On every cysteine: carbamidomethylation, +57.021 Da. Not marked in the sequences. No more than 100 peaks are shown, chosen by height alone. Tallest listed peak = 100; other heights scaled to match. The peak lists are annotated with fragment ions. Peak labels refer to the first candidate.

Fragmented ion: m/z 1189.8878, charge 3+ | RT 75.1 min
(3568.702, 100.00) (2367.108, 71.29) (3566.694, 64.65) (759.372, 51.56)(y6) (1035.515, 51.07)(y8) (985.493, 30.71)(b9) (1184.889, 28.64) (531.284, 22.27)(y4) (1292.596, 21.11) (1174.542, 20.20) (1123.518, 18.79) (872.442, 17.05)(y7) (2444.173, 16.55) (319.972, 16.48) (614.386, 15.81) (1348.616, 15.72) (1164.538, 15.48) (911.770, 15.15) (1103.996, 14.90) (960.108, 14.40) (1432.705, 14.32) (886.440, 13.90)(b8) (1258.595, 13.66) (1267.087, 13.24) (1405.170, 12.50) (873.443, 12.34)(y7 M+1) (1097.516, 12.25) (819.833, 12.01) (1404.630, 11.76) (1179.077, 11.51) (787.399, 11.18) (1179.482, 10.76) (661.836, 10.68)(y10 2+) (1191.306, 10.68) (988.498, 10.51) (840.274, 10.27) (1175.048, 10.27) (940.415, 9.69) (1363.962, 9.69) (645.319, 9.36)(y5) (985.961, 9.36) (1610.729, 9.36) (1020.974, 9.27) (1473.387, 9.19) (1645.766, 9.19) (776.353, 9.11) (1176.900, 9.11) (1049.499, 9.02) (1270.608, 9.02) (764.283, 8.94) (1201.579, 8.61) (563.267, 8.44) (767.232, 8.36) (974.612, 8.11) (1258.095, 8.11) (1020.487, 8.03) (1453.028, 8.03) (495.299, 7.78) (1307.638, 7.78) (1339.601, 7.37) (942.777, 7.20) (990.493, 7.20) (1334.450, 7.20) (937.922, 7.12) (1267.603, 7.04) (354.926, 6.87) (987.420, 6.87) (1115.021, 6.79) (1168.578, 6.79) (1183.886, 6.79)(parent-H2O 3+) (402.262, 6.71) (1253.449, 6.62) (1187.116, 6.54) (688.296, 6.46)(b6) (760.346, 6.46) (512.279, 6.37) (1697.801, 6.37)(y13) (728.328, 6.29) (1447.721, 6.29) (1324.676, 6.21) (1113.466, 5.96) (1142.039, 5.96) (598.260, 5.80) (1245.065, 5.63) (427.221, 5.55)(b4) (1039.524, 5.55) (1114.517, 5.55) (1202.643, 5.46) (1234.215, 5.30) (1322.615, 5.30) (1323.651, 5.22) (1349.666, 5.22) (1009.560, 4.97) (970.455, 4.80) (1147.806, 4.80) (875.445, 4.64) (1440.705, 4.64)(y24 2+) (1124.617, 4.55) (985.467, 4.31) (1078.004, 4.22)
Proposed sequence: TPEVTCVVVDVSQDDPEVQ[+0.9840]FTWYINNEQVR (prob. 65%); else TPEVTCVVVDVSQ[+0.9840]DDPEVQFTWYINNEQVR (prob. 15%); else other (prob. 20%)
Neutral mass: 3566.642 Da

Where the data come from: Origin (species): Arabidopsis thaliana. Recorded for this sample: material: flower buds; genotype: pPCNA1-PCNA1-TagRFP expressing; treatment: pull-down with RFP-Trap; extract: formaldehyde cross-linked RFP-Trap immunoprecipitate. Digestion of the proteins employed trypsin. Acquisition was done on timsTOF Pro 2.